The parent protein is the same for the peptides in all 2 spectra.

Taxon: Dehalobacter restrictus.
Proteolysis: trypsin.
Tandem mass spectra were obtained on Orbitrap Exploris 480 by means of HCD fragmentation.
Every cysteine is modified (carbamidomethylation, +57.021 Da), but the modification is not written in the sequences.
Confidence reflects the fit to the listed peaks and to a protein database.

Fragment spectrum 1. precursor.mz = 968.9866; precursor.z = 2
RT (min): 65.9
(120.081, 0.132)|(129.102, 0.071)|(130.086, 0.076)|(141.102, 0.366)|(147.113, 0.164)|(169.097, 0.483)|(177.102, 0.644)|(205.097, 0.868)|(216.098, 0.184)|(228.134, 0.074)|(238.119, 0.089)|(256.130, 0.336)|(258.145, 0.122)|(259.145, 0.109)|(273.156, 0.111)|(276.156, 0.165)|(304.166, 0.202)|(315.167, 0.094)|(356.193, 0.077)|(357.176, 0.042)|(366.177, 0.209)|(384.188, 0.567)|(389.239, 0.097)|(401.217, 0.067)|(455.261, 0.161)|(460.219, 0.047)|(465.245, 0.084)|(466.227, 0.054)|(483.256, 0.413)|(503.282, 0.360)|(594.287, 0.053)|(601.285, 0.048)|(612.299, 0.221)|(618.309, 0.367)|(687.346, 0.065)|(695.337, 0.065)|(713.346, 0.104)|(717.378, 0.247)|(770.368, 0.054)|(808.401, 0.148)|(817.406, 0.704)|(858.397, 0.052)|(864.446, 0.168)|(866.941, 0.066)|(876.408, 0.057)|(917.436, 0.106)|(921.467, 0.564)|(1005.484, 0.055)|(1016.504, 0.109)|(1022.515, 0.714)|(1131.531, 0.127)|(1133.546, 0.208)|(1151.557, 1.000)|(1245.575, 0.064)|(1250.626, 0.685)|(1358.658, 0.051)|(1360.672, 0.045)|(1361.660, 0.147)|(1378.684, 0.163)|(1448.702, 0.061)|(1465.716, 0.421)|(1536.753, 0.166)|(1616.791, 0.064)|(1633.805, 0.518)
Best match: GFVPASQVETGFVDNLEK, near certain, 99%
Fragment ions: 120.08 = immonium F | 129.10 = y1-18 | 130.09 = y1-17 | 141.10 = int. PA-28 | 147.11 = y1 | 169.10 = int. PA | 177.10 = a2 | 205.10 = b2 | 216.10 = int. SQ | 228.13 = int. QV | 238.12 = int. PAS-18 | 256.13 = int. PAS | 258.15 = y2-18 | 276.16 = y2 | 304.17 = b3 | 315.17 = int. SQV | 357.18 = int. QVE | 384.19 = int. PASQ | 389.24 = y3 | 401.22 = b4 | 483.26 = int. PASQV | 503.28 = y4 | 601.29 = y5-17 | 612.30 = int. PASQVE | 618.31 = y5 | 687.35 = b7 | 717.38 = y6 | 808.40 = y15-18^2 | 817.41 = y15^2 | 864.45 = y7 | 866.94 = y16^2 | 921.47 = y8 | 1005.48 = y9-17 | 1016.50 = b10 | 1022.52 = y9 | 1133.55 = y10-18 | 1151.56 = y10 | 1250.63 = y11 | 1360.67 = y12-18 | 1361.66 = y12-17 | 1378.68 = y12 | 1448.70 = y13-17 | 1465.72 = y13 | 1536.75 = y14 | 1616.79 = y15-17 | 1633.81 = y15

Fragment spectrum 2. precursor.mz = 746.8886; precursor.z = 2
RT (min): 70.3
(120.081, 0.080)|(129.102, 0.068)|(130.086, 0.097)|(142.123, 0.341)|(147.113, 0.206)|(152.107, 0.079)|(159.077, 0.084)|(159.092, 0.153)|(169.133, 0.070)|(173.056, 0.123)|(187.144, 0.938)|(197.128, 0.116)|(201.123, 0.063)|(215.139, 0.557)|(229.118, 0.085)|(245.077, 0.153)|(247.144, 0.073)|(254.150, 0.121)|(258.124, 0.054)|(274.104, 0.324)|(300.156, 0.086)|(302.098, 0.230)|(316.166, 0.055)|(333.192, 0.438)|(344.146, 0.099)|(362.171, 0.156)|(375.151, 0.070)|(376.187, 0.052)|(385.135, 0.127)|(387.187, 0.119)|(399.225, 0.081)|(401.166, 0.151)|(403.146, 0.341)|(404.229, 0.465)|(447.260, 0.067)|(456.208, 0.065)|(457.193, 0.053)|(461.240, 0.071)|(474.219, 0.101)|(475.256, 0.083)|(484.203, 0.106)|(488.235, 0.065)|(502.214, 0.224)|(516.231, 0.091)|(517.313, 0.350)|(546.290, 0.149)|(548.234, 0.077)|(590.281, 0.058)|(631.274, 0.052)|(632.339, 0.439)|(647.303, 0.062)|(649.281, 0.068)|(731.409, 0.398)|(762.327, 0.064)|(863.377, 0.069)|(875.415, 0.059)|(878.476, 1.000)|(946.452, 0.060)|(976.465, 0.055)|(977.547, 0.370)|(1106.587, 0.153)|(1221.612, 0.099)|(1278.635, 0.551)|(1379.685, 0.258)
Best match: ITGDEVFVDIAWK, near certain, 99%
Fragment ions: 120.08 = immonium F | 129.10 = y1-18 | 130.09 = y1-17 | 147.11 = y1 | 159.08 = int. TG | 159.09 = immonium W | 173.06 = int. GD | 187.14 = a2 | 197.13 = b2-18 | 201.12 = int. EV-28 | 215.14 = b2 | 229.12 = int. EV | 245.08 = int. DE | 247.14 = int. VF | 254.15 = b3-18 | 258.12 = int. AW | 274.10 = int. TGD | 300.16 = int. DIA | 302.10 = int. GDE | 316.17 = y2-17 | 333.19 = y2 | 344.15 = int. DEV | 362.17 = int. FVD | 376.19 = int. EVF | 387.19 = b4 | 399.23 = int. VDIA | 401.17 = int. GDEV | 403.15 = int. TGDE | 404.23 = y3 | 461.24 = int. VFVD | 475.26 = int. EVFV | 488.24 = a5 | 516.23 = b5 | 517.31 = y4 | 632.34 = y5 | 731.41 = y6 | 878.48 = y7 | 976.47 = b9 | 977.55 = y8 | 1106.59 = y9 | 1221.61 = y10 | 1278.64 = y11 | 1379.69 = y12

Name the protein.
4-hydroxy-3-methylbut-2-enyl diphosphate reductase (ispH, A0A857DK34).

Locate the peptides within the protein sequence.
ITGDEVFVDIAWK (321-333), GFVPASQVETGFVDNLEK (421-438).

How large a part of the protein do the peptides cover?
They cover 5% of the protein, 31 of its 681 residues.